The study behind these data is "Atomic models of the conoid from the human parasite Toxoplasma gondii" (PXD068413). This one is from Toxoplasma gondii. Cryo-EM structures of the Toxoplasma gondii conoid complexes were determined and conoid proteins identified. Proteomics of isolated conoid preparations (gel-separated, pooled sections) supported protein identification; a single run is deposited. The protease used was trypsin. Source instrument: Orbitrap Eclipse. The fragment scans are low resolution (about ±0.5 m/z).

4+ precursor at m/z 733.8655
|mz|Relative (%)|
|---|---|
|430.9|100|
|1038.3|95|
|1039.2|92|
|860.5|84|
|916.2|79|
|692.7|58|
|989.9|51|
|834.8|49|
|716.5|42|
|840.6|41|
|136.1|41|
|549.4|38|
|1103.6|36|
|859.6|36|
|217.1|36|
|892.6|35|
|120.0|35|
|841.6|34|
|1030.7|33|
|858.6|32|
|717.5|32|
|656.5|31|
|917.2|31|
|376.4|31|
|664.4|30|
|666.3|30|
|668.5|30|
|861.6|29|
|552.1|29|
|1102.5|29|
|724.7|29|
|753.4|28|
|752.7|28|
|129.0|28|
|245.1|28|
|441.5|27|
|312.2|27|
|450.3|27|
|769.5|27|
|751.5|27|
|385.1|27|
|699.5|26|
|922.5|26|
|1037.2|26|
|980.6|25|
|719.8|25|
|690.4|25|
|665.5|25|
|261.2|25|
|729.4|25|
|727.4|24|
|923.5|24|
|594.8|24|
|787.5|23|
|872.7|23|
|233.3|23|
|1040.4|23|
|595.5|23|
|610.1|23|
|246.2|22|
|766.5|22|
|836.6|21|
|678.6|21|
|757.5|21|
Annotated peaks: y4 (450.3), y5 (549.4), y6 (664.4), y8 (860.5), y8(2+) (430.9), y10 (1030.7), y15(2+) (834.8), y16(2+) (916.2), y17(2+) (989.9), y18(2+) (1038.3), y18(3+) (692.7), y24(3+) (892.6), b7 (787.5), b8 (858.6), b10 (1102.5), b10(2+) (552.1), b18(2+) (1037.2), b7-H2O (769.5), b17(2+) or y17-H2O(2+) (980.6), immonium F (120.0), immonium Y (136.1), y8+i (861.6)
Matches:
#1 EKDIEATAPFYYSSHYGLPVDVGFVK 0.99
Mass error: -0.1 ppm
Share of listed intensity explained: 44%
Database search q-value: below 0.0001
From protein: Transmembrane protein (TGME49_253370, S8GTD8)
Location: 561-586
Taxon: Toxoplasma gondii